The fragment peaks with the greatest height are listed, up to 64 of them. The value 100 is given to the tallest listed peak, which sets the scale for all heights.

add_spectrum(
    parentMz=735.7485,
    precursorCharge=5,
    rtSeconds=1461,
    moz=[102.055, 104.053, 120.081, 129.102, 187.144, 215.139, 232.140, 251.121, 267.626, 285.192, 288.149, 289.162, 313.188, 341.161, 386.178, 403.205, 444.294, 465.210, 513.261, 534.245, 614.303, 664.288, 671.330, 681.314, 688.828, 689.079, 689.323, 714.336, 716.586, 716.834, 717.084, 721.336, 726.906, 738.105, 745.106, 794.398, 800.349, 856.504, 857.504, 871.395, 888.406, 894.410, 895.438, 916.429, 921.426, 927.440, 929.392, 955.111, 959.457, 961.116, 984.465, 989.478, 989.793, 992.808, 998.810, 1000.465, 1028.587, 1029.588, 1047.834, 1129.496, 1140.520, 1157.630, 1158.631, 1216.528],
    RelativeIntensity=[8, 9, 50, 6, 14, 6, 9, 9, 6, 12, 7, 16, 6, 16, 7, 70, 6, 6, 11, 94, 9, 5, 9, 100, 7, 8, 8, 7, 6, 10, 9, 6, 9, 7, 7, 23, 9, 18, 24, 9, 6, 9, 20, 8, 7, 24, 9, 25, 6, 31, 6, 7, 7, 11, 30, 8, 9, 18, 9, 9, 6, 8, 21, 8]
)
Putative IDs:
1. RMPQTGEEAESPQKGDSWQHKGDTVTLFMNGGR, probability 99%
Modifications: none
Elemental formula: C154H240N48O53S2
Bond coverage: 16 of 32
Protein match: RNA helicase (Amuc_0452, B2UNH8)
Order not shown by the fragments: R1-M2, P3-Q4, A9-E10, P12-D16, S17-H20, K21-T24, V25-T26, G32-R33
Identified fragments: y2 = 232.140 | y3 = 289.162 | y4 = 403.205 | y5 = 534.245 | y5 2+ = 267.626 | y6 = 681.314 | y6 2+ = 341.161 | y7 = 794.398 | b2 = 288.149 | b4 = 513.261 | b5 = 614.303 | b6 = 671.330 | b8 2+ = 465.210 | b10 = 1129.496 | b11 = 1216.528 | b16 2+ = 871.395 | b20 2+ = 1140.520 | b24 3+ = 894.410 | b26 3+ = 961.116 | b27 3+ = 998.810 | b28 3+ = 1047.834 | y4-NH3 = 386.178 | y6-NH3 = 664.288 | int TL-CO = 187.144 | int TL = 215.139 | immonium E = 102.055 | immonium M = 104.053 | immonium F = 120.081
Another precursor seems to contribute: AAGIETAGANAVVIGR, charge 2, m/z 735.41; its peaks: b4 = 313.188 | y4 = 444.294 | y9 = 856.504 | y11 = 1028.587 | y12 = 1157.630

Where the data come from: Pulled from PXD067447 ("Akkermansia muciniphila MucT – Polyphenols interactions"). The sample analysed here came from Akkermansia muciniphila ATCC BAA-835. Recorded for this sample: strain: MucT (ATCC BAA-835); material: cells; medium: basal medium; treatment: vehicle control; time: 12 h. Protease for the digest: trypsin. Instrument = Orbitrap Exploris 480; fragmentation = HCD.